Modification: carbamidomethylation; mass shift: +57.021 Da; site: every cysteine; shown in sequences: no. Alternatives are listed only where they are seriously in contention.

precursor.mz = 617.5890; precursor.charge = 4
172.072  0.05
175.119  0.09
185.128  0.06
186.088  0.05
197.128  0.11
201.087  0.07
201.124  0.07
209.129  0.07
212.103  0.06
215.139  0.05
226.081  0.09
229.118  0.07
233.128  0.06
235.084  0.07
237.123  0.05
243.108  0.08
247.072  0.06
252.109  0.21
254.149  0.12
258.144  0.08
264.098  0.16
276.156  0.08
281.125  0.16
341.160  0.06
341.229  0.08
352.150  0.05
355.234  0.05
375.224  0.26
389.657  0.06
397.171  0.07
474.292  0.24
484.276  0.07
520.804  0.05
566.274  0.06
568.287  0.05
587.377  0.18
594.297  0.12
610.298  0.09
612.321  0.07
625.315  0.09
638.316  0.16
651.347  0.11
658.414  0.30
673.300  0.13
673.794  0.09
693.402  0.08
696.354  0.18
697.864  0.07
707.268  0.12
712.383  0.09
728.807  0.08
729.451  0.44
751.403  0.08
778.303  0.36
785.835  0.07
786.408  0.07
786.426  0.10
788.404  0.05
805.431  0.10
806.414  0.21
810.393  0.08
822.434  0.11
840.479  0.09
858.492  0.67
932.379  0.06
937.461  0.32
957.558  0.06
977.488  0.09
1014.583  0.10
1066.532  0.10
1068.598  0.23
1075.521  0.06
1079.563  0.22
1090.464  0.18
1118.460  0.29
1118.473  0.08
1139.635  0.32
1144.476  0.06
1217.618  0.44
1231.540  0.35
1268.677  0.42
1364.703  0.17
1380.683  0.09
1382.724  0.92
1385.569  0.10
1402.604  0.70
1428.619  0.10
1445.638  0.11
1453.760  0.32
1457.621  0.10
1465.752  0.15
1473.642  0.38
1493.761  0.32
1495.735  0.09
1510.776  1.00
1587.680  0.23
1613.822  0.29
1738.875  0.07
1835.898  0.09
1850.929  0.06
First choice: ALRKPCQTIAENAGVEAALVVEK
P(correct): 99%
Not ruled out: nothing close
Modifications: only the fixed ones | Calculated mass: 2466.3264 Da | Error: +0.2 ppm | Intensity explained: 44% | Cleavages seen: 15 of 22 | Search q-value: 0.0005 | Protein match: Heat shock protein 60 (NEMVEDRAFT_v1g178049, A7RHS7) | Taxon: Nematostella vectensis | Neutral mass: 2466.327 Da | Residues whose order the peaks leave open: A1-L2, K4-I9, E22-K23
Ion assignments:
y2: 276.16
y3: 375.22
y4: 474.29
y5: 587.38
y6: 658.41
y7: 729.45
y8: 858.49
y9: 957.56
y10: 1014.58
b2: 185.13
b3: 341.23
b9: 1068.60
b10: 1139.64
b11: 1268.68
b12: 1382.72
b13: 1453.76
b14: 1510.78
b15(2+): 805.43
b16: 1738.88
y2-H2O: 258.14
y8-H2O: 840.48
b12-H2O: 1364.70
b14-NH3: 1493.76
int NA: 186.09
int TI-H2O: 197.13
int AE: 201.09
int VE-CO: 201.12
int TI: 215.14
int VE: 229.12
int NAG: 243.11
int AALV: 355.23

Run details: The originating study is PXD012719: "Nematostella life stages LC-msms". Biological source: Nematostella vectensis. Cleaved with trypsin. Recorded on Q Exactive. Fragments with a clear isotope pattern were recalculated as singly charged ions.